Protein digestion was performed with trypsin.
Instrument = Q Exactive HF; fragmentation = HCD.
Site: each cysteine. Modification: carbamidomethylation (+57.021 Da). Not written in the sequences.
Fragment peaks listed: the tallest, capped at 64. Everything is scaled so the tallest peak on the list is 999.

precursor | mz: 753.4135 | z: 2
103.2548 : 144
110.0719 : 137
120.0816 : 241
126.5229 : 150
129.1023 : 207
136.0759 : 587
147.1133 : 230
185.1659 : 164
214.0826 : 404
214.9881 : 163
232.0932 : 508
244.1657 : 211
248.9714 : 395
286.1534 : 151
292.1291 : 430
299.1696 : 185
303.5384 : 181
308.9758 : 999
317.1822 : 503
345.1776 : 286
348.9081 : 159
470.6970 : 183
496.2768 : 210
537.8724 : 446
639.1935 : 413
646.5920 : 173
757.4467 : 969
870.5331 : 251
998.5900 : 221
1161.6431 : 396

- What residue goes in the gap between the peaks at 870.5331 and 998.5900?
  The gap comes to 128.0569. The residue that fits is glutamine (Q), residue mass 128.0586.

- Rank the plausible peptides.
  SSGIYQIPTLTTPK [almost certain]

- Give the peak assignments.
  {"y1-H2O": 129.10, "imm Y": 136.08, "y1": 147.11, "b3-H2O": 214.08, "b3": 232.09, "y2": 244.17, "internal YQ": 292.13, "a4": 317.18, "b4": 345.18, "y7": 757.45, "y8": 870.53, "y9": 998.59, "y10": 1161.64}

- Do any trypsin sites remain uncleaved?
  None were missed.

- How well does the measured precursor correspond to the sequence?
  Calculated m/z 753.4141 implies an error of -0.8 ppm.